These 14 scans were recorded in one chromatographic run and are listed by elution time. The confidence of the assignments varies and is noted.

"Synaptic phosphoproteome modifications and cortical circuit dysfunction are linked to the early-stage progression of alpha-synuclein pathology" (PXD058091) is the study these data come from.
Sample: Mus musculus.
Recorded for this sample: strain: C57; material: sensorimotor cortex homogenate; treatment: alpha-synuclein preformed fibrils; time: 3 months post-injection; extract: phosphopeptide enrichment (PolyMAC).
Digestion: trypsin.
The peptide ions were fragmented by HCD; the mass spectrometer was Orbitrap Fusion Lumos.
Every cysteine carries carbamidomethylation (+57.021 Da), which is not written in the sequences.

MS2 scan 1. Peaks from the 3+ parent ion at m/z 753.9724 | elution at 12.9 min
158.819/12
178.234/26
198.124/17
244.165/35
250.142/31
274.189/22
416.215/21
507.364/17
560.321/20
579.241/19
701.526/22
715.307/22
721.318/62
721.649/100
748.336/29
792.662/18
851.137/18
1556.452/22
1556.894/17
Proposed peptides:
1. RRADSES[+79.9663]EEDEQESEEVR | 0.30
2. RRADS[+79.9663]ESEEDEQESEEVR | 0.25
Observed mass: 2258.895 Da
Identified fragments, assuming the first:
mz,ion
721.65,precursor-98^3 iso1
721.32,precursor-98^3
250.14,b4^2
748.34,y6
274.19,y2
579.24,b10-98^2

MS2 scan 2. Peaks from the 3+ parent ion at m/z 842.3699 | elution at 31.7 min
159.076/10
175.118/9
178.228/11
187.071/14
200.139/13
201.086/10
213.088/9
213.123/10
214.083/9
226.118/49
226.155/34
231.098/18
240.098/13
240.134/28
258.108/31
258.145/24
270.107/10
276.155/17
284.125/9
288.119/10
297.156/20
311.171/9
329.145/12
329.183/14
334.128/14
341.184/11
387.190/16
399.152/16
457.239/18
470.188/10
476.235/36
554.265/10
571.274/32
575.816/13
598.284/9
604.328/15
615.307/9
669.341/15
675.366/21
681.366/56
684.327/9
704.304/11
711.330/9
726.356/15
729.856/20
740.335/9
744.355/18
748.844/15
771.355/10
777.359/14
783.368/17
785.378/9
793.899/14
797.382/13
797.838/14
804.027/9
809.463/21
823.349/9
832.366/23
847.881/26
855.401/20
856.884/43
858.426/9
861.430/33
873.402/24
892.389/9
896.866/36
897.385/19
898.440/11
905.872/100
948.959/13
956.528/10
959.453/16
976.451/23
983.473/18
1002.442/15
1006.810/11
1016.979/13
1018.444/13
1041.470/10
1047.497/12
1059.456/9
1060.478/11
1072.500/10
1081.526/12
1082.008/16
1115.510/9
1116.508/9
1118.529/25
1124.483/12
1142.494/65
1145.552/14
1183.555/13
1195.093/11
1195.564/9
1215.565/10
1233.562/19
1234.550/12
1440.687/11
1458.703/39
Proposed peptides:
1. S[+79.9663]TSSGETSSGLDADGHFKPSPQPR | 0.50
2. STS[+79.9663]SGETSSGLDADGHFKPSPQPR | 0.15
3. ST[+79.9663]SSGETSSGLDADGHFKPSPQPR | 0.15
4. STSS[+79.9663]GETSSGLDADGHFKPSPQPR | 0.10
Observed mass: 2524.088 Da
Identified fragments, assuming the first:
mz,ion
681.37,y6
258.11,b3-98
809.46,y7
726.36,y13^2
575.82,y10^2
948.96,y18^2
341.18,y6^2
898.44,y17^2
956.53,y8
175.12,y1

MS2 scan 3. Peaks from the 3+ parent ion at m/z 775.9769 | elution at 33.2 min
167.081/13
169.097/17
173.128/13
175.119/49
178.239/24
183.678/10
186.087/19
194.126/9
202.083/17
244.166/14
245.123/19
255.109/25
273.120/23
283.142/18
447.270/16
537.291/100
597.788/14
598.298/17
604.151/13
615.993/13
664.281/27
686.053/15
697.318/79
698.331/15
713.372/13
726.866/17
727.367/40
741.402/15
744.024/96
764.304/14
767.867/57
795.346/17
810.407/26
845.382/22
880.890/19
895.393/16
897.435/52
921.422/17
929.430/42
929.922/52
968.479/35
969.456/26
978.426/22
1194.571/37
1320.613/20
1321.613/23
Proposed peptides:
1. AGGSPAS[+79.9663]YHGS[+79.9663]PEASLCPQHR | 0.70
2. AGGSPASY[+79.9663]HGS[+79.9663]PEASLCPQHR | 0.20
3. AGGS[+79.9663]PASYHGS[+79.9663]PEASLCPQHR | 0.05
Observed mass: 2324.909 Da
Identified fragments, assuming the first:
mz,ion
537.29,y4
697.32,y5
897.44,y7
175.12,y1
1194.57,y10
968.48,y8
810.41,y6
255.11,b4-18
273.12,b4
1321.61,y12-98 iso1
978.43,y17-98^2
1320.61,y12-98
186.09,b3
245.12,a4
169.10,int. PA
202.08,int. GGS
597.79,y10^2

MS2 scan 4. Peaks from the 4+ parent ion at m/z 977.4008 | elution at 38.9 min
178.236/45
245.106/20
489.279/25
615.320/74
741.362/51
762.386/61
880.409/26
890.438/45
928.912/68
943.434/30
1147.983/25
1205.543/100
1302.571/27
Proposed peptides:
1. RVNSSAFQEADIVSS[+79.9663]KDSGHGDS[+79.9663]EQGDSDHDVTNR | 0.10
2. RVNSSAFQEADIVSSKDS[+79.9663]GHGDS[+79.9663]EQGDSDHDVTNR | 0.10
3. RVNSSAFQEADIVS[+79.9663]SKDSGHGDS[+79.9663]EQGDSDHDVTNR | 0.10
4. RVNSSAFQEADIVSS[+79.9663]KDS[+79.9663]GHGDSEQGDSDHDVTNR | 0.10
Observed mass: 3905.574 Da
Identified fragments, assuming the first:
mz,ion
1205.54,b11
615.32,b6
762.39,b7
741.36,y6
890.44,b8
943.43,y8
489.28,y4

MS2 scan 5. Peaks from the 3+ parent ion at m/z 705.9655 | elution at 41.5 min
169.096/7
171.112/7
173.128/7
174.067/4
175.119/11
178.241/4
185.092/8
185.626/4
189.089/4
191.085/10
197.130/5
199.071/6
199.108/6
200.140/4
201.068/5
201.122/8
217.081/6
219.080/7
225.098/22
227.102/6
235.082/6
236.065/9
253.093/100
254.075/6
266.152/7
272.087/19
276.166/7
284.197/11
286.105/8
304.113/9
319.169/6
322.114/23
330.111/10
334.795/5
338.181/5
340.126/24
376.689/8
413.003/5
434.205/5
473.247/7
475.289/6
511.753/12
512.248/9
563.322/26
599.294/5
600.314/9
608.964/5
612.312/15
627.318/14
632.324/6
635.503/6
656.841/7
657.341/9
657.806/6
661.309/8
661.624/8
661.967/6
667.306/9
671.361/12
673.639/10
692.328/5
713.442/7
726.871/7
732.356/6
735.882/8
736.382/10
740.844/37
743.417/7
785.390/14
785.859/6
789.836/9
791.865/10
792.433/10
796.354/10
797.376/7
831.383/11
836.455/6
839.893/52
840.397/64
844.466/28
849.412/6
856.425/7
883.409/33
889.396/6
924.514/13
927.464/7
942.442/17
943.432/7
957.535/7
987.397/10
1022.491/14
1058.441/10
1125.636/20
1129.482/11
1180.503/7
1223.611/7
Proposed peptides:
1. DHSPTPS[+79.9663]VFNSDEERYR | 0.80
2. DHSPTPSVFNS[+79.9663]DEERYR | 0.15
Observed mass: 2114.875 Da
Identified fragments, assuming the first:
mz,ion
253.09,b2
840.40,y14-98^2 iso1
839.89,y14-98^2
740.84,y12-98^2
883.41,y15-98^2
340.13,b3
322.11,b3-18
225.10,a2
175.12,y1
1058.44,precursor^2
789.84,y12^2
376.69,y5^2
657.81,y10^2
235.08,b2-18
434.21,y6^2
692.33,y11-98^2
338.18,y2

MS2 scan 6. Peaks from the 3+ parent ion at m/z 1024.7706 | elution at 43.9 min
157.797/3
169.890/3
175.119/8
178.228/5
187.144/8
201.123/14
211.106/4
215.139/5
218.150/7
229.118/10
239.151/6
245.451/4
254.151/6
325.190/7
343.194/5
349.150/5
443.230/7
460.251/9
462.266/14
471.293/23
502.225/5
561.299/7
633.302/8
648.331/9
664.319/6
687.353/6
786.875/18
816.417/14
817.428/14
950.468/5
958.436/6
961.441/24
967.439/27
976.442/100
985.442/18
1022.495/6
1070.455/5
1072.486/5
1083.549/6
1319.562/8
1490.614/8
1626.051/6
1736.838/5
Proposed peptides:
1. EVLGQQGYIGHGGDPSS[+79.9663]EPTS[+79.9663]PASTPSTR | 0.35
2. EVLGQQGYIGHGGDPS[+79.9663]SEPTS[+79.9663]PASTPSTR | 0.20
3. EVLGQQGY[+79.9663]IGHGGDPSSEPTS[+79.9663]PASTPSTR | 0.15
Observed mass: 3071.290 Da
Identified fragments, assuming the first:
mz,ion
201.12,a2
817.43,y8 iso1
816.42,y8
229.12,b2
648.33,y6
460.25,y4
175.12,y1
561.30,y5
1083.55,y11-98
211.11,b2-18

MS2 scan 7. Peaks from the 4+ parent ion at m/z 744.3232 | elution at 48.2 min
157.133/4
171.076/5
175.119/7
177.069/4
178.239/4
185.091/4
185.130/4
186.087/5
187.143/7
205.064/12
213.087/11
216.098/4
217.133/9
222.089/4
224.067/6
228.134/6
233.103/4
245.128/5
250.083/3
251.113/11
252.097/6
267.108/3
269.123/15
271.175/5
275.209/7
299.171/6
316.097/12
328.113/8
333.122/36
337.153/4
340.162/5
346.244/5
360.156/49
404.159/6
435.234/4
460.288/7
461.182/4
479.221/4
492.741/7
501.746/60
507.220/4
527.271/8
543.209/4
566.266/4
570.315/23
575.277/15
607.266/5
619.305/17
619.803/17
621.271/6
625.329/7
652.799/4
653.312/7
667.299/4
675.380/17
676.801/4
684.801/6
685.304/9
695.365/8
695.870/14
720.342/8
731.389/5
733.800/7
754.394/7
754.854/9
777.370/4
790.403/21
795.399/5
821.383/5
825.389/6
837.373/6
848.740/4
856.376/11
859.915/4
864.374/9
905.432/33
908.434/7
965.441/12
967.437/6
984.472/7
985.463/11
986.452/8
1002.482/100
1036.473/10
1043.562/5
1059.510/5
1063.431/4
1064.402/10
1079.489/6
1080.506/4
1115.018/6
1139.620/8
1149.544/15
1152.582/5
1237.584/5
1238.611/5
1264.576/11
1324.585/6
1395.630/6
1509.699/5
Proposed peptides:
1. M[+15.9949]GQAGS[+79.9663]TISNSHAQPFDFPDDSQNAKK | 0.30
2. M[+15.9949]GQAGST[+79.9663]ISNSHAQPFDFPDDSQNAKK | 0.25
3. M[+15.9949]GQAGSTIS[+79.9663]NSHAQPFDFPDDSQNAKK | 0.25
4. M[+15.9949]GQAGSTISNS[+79.9663]HAQPFDFPDDSQNAKK | 0.15
Observed mass: 2973.264 Da
Identified fragments, assuming the first:
mz,ion
1002.48,y9
501.75,y9^2
360.16,int. PFD
333.12,b3
905.43,y8
790.40,y7
675.38,y6
575.28,y10^2
269.12,b3-64
1149.54,y10
316.10,b3-17
205.06,b2
1264.58,y11
985.46,y9-17
213.09,int. PD
217.13,int. PF-28
864.37,b17-98^2
754.85,y13^2
685.30,b14-98^2 iso1
328.11,int. PDD
460.29,y4
984.47,y9-18
492.74,y9-18^2
275.21,y2
684.80,b14-98^2
1115.02,y20-17^2
404.16,b4
340.16,b4-64
245.13,int. PF
186.09,int. GQ
346.24,y3
507.22,int. PFDF
185.09,int. PD-28
461.18,b5
177.07,a2
216.10,int. SQ
566.27,y10-18^2

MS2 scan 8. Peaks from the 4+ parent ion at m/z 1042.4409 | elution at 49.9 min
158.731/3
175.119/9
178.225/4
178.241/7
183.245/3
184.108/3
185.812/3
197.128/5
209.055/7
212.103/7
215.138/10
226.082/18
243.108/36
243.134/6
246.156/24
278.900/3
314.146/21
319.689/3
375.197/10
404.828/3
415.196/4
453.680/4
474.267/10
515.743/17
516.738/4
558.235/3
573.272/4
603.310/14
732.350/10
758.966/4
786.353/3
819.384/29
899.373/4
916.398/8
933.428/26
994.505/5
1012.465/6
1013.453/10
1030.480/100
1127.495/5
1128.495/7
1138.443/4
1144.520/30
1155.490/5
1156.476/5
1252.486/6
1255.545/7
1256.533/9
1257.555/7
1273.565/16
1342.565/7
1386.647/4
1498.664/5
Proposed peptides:
1. NQATSASSEKDNDDDQS[+79.9663]DKGTYTIELENPNSEEVEAR | 0.20
2. NQATSASS[+79.9663]EKDNDDDQSDKGTYTIELENPNSEEVEAR | 0.20
3. NQATSAS[+79.9663]SEKDNDDDQSDKGTYTIELENPNSEEVEAR | 0.15
4. NQATSASSEKDNDDDQSDKGT[+79.9663]YTIELENPNSEEVEAR | 0.10
Observed mass: 4165.734 Da
Identified fragments, assuming the first:
mz,ion
1030.48,y9
243.11,b2
1144.52,y10
819.38,y7
933.43,y8
246.16,y2
314.15,b3
226.08,b2-17
515.74,y9^2
1273.57,y11
603.31,y5
215.14,int. TI
732.35,y6
1013.45,y9-17
474.27,y4
375.20,y3
175.12,y1
1256.53,y11-17
916.40,y8-17
212.10,int. NP
1255.55,y11-18
1128.50,y10-17 iso1
243.13,int. IE
1012.47,y9-18
1127.50,y10-17
197.13,int. TI-18
1498.66,y13-17
1386.65,y12
415.20,b4
758.97,b21^3
184.11,int. NP-28

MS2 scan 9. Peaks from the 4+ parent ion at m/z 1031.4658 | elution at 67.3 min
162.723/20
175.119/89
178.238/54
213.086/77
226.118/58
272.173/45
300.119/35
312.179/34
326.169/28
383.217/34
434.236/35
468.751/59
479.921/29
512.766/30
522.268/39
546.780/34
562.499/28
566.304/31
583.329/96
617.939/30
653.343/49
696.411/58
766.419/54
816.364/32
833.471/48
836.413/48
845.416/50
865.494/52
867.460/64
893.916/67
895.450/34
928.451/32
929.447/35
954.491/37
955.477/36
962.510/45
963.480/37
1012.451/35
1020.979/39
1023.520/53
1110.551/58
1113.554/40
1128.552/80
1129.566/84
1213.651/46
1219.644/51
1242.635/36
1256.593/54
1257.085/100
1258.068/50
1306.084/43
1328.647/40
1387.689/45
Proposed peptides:
1. RPPSQSLTSSSLSSPDIFDS[+79.9663]PS[+79.9663]PEEDKEEHISLAHR | 0.35
2. RPPSQSLTSSSLSS[+79.9663]PDIFDSPS[+79.9663]PEEDKEEHISLAHR | 0.35
3. RPPSQSLTSSSLS[+79.9663]SPDIFDSPS[+79.9663]PEEDKEEHISLAHR | 0.10
Observed mass: 4121.834 Da
Identified fragments, assuming the first:
mz,ion
583.33,y5
175.12,y1
1128.55,b11
213.09,int. PD
867.46,b8
468.75,b9-18^2
696.41,y6
1110.55,b11-18
766.42,b7
1023.52,b10-18
1219.64,y10
845.42,y14^2
653.34,b6
833.47,y7
836.41,y14-18^2
962.51,y8
954.49,b9
434.24,b8^2
300.12,int. SPD
383.22,y3
312.18,y2
928.45,y16-98^2
566.30,b5
512.77,b10-17^2
326.17,int. PDI

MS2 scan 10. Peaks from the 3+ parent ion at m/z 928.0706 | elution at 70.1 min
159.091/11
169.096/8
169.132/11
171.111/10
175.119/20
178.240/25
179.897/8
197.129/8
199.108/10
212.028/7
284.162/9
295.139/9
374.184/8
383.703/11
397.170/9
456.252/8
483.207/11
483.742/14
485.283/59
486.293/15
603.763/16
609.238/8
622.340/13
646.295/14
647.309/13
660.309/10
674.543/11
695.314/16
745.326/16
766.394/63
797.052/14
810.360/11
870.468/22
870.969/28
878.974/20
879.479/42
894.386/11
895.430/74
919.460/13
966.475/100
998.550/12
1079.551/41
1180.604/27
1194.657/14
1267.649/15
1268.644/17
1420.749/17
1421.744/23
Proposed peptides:
1. TPS[+79.9663]ELHNDNFS[+79.9663]LSTIAEGSHPNVR | 0.65
2. TPSELHNDNFS[+79.9663]LS[+79.9663]TIAEGSHPNVR | 0.15
3. T[+79.9663]PSELHNDNFS[+79.9663]LSTIAEGSHPNVR | 0.15
Observed mass: 2781.190 Da
Identified fragments, assuming the first:
mz,ion
966.48,y9
895.43,y8
766.39,y7
485.28,y4
1079.55,y10
1180.60,y11
175.12,y1
1268.64,y12 iso1
1267.65,y12
483.74,y9^2
622.34,y5
647.31,b6-98
894.39,y23^3
383.70,y7^2
199.11,b2
171.11,a2
397.17,b4-98
609.24,b10-18^2

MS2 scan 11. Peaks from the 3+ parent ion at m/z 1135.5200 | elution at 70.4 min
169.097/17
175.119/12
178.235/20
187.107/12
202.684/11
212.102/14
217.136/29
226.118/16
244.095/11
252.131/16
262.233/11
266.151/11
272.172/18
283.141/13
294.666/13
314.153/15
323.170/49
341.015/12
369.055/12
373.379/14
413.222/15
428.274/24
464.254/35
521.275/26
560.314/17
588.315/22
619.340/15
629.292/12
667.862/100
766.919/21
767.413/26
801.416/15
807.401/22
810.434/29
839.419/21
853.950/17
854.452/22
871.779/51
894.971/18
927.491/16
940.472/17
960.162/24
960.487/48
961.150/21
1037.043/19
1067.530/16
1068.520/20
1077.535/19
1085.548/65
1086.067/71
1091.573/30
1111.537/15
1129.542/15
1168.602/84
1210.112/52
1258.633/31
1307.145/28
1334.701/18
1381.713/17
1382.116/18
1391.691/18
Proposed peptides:
1. MLS[+79.9663]VQCATPS[+79.9663]PPTSPASPTPPVNPLSSDRPR | 0.55
2. MLSVQCAT[+79.9663]PS[+79.9663]PPTSPASPTPPVNPLSSDRPR | 0.30
Observed mass: 3403.538 Da
Identified fragments, assuming the first:
mz,ion
667.86,y12^2
1168.60,y23-98^2
1085.55,y21^2
464.25,y8^2
810.43,y15^2
217.14,a2
521.28,y9^2
428.27,y3
766.92,y14^2
1037.04,y20^2
272.17,y2
1334.70,y12
927.49,y8
619.34,y11^2
801.42,y15-18^2
413.22,b4-98
314.15,b3-98
175.12,y1

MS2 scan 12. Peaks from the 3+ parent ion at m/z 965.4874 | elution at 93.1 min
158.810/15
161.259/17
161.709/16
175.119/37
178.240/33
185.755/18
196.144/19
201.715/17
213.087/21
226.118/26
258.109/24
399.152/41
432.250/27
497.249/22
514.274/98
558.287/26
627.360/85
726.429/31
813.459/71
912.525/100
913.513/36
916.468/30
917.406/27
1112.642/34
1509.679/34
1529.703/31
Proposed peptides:
1. DKASGVCIDSESFLTTASIVSVLPQNR | 0.90
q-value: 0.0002 | Observed mass: 2893.440 Da | Order not shown by the fragments: D1-V6, C7-L14, T15-A17, S18-I19, P24-N26
Identified fragments:
mz,ion
912.53,y8
514.27,y4
627.36,y5
813.46,y7
175.12,y1
1509.68,b14
1112.64,y10
726.43,y6
558.29,b6
226.12,b2-18
497.25,y4-17

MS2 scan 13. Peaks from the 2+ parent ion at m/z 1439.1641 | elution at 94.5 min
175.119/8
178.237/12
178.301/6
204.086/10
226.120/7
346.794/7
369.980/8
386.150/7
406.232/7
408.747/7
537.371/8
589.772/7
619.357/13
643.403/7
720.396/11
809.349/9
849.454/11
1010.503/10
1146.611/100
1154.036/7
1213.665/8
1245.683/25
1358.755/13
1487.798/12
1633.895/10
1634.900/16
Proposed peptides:
1. ASS[+79.9663]PCQEFEQFQIVPTVETPYLAR | 0.70
2. AS[+79.9663]SPCQEFEQFQIVPTVETPYLAR | 0.20
Observed mass: 2876.314 Da
Identified fragments, assuming the first:
mz,ion
1146.61,y10
1245.68,y11
1634.90,y14 iso1
1358.76,y12
619.36,y5
720.40,y6
849.45,y7
1633.90,y14
175.12,y1
386.15,int. PCQ

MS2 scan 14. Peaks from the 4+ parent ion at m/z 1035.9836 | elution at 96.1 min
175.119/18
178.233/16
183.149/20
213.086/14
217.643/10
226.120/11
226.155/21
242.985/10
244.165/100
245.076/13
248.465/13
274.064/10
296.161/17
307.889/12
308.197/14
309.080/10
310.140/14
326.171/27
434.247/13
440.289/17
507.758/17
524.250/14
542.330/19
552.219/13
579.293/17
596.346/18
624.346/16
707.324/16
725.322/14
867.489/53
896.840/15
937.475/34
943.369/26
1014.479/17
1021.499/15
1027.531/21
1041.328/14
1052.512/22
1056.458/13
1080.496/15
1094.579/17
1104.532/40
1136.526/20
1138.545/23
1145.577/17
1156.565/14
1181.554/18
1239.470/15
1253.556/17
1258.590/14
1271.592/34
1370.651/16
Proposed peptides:
1. ASNS[+79.9663]LISGLSQDEEDPPLPPTPMNSLVDECPLDQGLPK | 0.25
2. AS[+79.9663]NSLISGLSQDEEDPPLPPTPMNSLVDECPLDQGLPK | 0.15
3. ASNSLIS[+79.9663]GLSQDEEDPPLPPTPMNSLVDECPLDQGLPK | 0.10
4. ASNSLISGLS[+79.9663]QDEEDPPLPPTPMNSLVDECPLDQGLPK | 0.10
Observed mass: 4139.905 Da
Identified fragments, assuming the first:
mz,ion
244.17,y2
867.49,y8
1104.53,y20^2
1271.59,y11
326.17,int. PLD
1138.55,y10-18
1027.53,y9
226.16,y2-18
542.33,y5
296.16,int. PPT
1253.56,b12
1370.65,y12
308.20,int. PPL
524.25,int. PPTPM
310.14,int. DPP
1156.57,y10
434.25,y8^2